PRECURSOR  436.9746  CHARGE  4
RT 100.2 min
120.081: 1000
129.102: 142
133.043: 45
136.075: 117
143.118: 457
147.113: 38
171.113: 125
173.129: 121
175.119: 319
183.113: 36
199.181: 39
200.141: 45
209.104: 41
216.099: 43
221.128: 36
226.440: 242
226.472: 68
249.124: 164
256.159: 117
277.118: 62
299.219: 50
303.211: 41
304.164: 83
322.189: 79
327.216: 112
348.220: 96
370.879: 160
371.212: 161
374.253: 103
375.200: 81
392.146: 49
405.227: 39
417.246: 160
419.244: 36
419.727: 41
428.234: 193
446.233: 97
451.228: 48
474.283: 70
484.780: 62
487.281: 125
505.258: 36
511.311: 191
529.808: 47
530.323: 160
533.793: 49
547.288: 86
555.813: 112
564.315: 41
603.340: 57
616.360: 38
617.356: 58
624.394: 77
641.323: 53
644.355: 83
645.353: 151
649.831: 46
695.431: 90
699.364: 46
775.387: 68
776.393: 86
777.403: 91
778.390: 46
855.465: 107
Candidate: GLFEDTNLC[+57.0215]AIHAKR 0.99
Mods: carbamidomethylation on C9
Error: -1.9 ppm
Matched intensity: 52%
Bonds covered: 10 of 14
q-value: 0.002
Cleavage: one end was not made by the enzyme
Residues whose order the peaks leave open: G1-L2, F3-E4, D5-N7
Marked peaks:
120.081: 1000 [Imm-F]
129.102: 142 [n/a]
133.043: 45 [Imm-C(cam)]
136.075: 117 [n/a]
143.118: 457 [a2]
147.113: 38 [n/a]
171.113: 125 [b2]
173.129: 121 [n/a]
175.119: 319 [y1]
183.113: 36 [n/a]
199.181: 39 [n/a]
200.141: 45 [AK internal]
209.104: 41 [HA internal]
216.099: 43 [TN internal]
221.128: 36 [n/a]
226.440: 242 [n/a]
226.472: 68 [n/a]
249.124: 164 [FE-CO internal]
256.159: 117 [y4^2]
277.118: 62 [FE internal]
299.219: 50 [n/a]
303.211: 41 [y2]
304.164: 83 [n/a]
322.189: 79 [AIH internal]
327.216: 112 [n/a]
348.220: 96 [y6^2]
370.879: 160 [n/a]
371.212: 161 [n/a]
374.253: 103 [y3]
375.200: 81 [n/a]
392.146: 49 [FED internal]
405.227: 39 [n/a]
417.246: 160 [n/a]
419.244: 36 [n/a]
419.727: 41 [y7-NH3^2]
428.234: 193 [y7^2]
446.233: 97 [n/a]
451.228: 48 [n/a]
474.283: 70 [n/a]
484.780: 62 [y8^2]
487.281: 125 [n/a]
505.258: 36 [n/a]
511.311: 191 [y4]
529.808: 47 [n/a]
530.323: 160 [n/a]
533.793: 49 [n/a]
547.288: 86 [n/a]
555.813: 112 [n/a]
564.315: 41 [n/a]
603.340: 57 [n/a]
616.360: 38 [n/a]
617.356: 58 [n/a]
624.394: 77 [y5]
641.323: 53 [y11-NH3^2]
644.355: 83 [n/a]
645.353: 151 [n/a]
649.831: 46 [y11^2]
695.431: 90 [y6]
699.364: 46 [n/a]
775.387: 68 [n/a]
776.393: 86 [n/a]
777.403: 91 [n/a]
778.390: 46 [n/a]
855.465: 107 [y7]

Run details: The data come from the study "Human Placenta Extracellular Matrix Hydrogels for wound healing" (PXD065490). The sample was taken from Homo sapiens. Conditions of this sample: material: decellularized placental extracellular matrix. The proteins were cleaved with trypsin. Mass spectrometer: Orbitrap Exploris 480.